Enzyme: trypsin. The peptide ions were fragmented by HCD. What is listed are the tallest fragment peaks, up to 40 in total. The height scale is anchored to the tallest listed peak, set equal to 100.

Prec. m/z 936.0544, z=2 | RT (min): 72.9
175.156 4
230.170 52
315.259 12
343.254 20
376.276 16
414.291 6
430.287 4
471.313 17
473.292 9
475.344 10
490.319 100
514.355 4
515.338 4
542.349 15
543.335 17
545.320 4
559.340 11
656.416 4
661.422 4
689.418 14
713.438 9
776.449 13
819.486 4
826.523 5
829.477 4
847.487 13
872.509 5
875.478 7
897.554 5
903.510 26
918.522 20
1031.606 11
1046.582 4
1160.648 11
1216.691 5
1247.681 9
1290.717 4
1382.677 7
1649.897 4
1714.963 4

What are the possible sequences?
(+229.16)-LAEIGIAVGNNDVK(+229.16)
ID confidence: 0.99

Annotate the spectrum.
230.170 (intact tag); 315.259 (a1); 343.254 (b1); 376.276 (y1); 414.291 (b2); 475.344 (y2); 515.338 (a3); 543.335 (b3); 656.416 (b4); 713.438 (b5); 826.523 (b6); 875.478 (y6); 897.554 (b7)

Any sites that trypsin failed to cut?
No.